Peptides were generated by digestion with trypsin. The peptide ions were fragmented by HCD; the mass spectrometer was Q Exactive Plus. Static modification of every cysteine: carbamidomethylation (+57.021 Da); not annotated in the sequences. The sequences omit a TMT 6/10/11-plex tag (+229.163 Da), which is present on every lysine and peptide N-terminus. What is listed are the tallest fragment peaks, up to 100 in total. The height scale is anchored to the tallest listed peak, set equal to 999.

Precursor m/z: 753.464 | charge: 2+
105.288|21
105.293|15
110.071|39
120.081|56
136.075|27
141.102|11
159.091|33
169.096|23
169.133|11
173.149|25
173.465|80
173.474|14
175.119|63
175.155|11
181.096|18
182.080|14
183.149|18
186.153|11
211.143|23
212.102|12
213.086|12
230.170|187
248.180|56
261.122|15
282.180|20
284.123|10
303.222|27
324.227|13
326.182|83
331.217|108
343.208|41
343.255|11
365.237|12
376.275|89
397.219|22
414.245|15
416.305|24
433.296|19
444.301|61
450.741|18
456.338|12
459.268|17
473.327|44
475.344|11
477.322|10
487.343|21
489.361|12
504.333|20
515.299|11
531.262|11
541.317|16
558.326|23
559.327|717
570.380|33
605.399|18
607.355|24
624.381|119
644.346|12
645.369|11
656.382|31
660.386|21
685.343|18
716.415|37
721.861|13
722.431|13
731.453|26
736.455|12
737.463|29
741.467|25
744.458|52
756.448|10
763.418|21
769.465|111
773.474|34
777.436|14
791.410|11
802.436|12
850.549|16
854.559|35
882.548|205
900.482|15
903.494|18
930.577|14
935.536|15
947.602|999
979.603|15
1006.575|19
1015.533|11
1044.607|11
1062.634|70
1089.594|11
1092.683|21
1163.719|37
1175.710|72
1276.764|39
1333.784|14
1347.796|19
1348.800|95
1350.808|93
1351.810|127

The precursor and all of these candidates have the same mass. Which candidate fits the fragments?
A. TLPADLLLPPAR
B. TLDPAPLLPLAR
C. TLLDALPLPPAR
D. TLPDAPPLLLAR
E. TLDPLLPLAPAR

Best fit: E
Series b and y, matched ions: 7 for A, 9 for B, 7 for C, 7 for D and 18 for E.

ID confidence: near certain, 99%
Peak assignments: {"141.102": "internal-AP-CO", "169.096": "internal-AP", "175.119": "y1", "183.149": "internal-PL-CO", "211.143": "internal-PL", "213.086": "internal-DP", "230.170": "whole tag", "282.180": "internal-PLA", "303.222": "a1", "324.227": "internal-PLL", "326.182": "y3-NH3", "331.217": "b1", "343.208": "y3", "397.219": "y4-NH3", "414.245": "y4", "416.305": "a2", "444.301": "b2", "541.317": "b3-H2O", "559.327": "b3", "605.399": "internal-PLLPLA", "607.355": "y6-NH3", "624.381": "y6", "656.382": "b4", "737.463": "y7", "741.467": "a5", "744.458": "precursor-H2O 2+", "769.465": "b5", "850.549": "y8", "882.548": "b6", "930.577": "y9-NH3", "947.602": "y9", "979.603": "b7", "1062.634": "y10", "1092.683": "b8", "1163.719": "b9", "1175.710": "y11"}